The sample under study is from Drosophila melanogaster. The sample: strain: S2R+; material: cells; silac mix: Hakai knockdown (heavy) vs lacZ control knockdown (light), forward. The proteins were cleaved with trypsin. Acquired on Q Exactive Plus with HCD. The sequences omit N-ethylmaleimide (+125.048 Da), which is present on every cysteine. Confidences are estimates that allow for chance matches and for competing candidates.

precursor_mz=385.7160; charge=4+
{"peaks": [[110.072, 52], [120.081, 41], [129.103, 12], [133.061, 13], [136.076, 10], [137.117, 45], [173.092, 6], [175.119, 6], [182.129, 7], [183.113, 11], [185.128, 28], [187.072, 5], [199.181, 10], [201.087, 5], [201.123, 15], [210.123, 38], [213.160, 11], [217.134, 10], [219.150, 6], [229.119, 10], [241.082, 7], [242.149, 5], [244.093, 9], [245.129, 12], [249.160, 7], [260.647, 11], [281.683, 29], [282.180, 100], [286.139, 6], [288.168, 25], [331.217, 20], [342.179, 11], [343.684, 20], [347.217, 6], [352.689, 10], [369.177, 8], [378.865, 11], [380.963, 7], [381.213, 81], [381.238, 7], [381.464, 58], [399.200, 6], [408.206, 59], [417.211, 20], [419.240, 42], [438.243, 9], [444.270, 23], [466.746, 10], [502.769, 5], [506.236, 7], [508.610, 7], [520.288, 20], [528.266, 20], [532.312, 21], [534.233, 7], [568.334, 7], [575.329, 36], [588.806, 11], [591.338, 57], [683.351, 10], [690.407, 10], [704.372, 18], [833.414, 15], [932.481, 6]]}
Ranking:
1. QVK(+8.01)PFVEEGVHPR(+10.01)	very high
Monoisotopic mass: 1538.8324 Da | Mass error: +1.6 ppm | Intensity explained: 70% | Bond coverage: 9 of 12 | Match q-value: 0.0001 | Source protein: T-complex protein 1 subunit eta (CCT7, Q9VHL2) | Position in protein: 106-118 | Organism: Drosophila melanogaster | Residues the ladder does not order: Q1-V2, P4-F5, G9-V10
Labelled peaks: Imm-H = 110.072, Imm-F = 120.081, y1 = 185.128, internal-EG = 187.072, internal-VE-CO = 201.123, y3^2 = 210.123, internal-PF-CO = 217.134, internal-VE = 229.119, internal-PF = 245.129, y2 = 282.180, internal-EGV = 286.139, y5^2 = 288.168, y6-H2O^2 = 343.684, b3-NH3 = 347.217, y6^2 = 352.689, prec-H2O^4 = 381.213, internal-K(+8.01)PF = 381.238, prec-NH3^4 = 381.464, y7-H2O^2 = 408.206, y7^2 = 417.211, y3 = 419.240, y11^3 = 438.243, b4-NH3 = 444.270, y8^2 = 466.746, b9-H2O^2 = 502.769, y5 = 575.329, y10^2 = 588.806, b5-NH3 = 591.338, b6-NH3 = 690.407, y6 = 704.372, y7 = 833.414, y8 = 932.481